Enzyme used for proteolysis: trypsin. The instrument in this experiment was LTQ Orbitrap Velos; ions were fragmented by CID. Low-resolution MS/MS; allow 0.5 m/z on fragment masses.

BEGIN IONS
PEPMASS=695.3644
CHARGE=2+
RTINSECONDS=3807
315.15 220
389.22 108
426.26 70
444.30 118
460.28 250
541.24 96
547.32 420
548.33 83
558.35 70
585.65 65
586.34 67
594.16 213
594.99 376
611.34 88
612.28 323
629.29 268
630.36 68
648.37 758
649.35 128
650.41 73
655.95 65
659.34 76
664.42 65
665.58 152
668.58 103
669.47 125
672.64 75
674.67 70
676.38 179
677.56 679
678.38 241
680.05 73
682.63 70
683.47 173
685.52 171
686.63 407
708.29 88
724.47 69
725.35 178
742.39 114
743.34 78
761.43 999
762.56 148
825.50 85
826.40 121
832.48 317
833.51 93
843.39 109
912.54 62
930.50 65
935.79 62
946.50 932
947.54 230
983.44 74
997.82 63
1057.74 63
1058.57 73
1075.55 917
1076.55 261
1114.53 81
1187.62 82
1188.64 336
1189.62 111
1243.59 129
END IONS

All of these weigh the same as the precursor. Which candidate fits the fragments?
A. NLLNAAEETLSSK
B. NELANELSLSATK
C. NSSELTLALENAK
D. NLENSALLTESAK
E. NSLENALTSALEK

Select E (NSLENALTSALEK). The counts of b and y ions that match are 3 for A, 1 for B, 4 for C, 8 for D and 19 for E.

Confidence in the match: secure, 99%
Explained peaks: 389.22 -> y3 | 460.28 -> y4 | 547.32 -> y5 | 648.37 -> y6 | 761.43 -> y7 | 832.48 -> y8 | 946.50 -> y9 | 1075.55 -> y10 | 1188.64 -> y11 | 594.99 -> y11 2+ | 315.15 -> b3 | 444.30 -> b4 | 558.35 -> b5 | 629.29 -> b6 | 742.39 -> b7 | 843.39 -> b8 | 930.50 -> b9 | 1114.53 -> b11 | 1243.59 -> b12 | 1058.57 -> y10-NH3 | 426.26 -> b4-H2O | 541.24 -> b5-NH3 | 611.34 -> b6-H2O | 612.28 -> b6-NH3 | 724.47 -> b7-H2O | 725.35 -> b7-NH3 | 825.50 -> b8-H2O | 826.40 -> b8-NH3 | 912.54 -> b9-H2O | 983.44 -> b10-H2O | 686.63 -> parent-H2O 2+ | 548.33 -> y5 isotope | 649.35 -> y6 isotope | 762.56 -> y7 isotope | 833.51 -> y8 isotope | 947.54 -> y9 isotope | 1076.55 -> y10 isotope | 1189.62 -> y11 isotope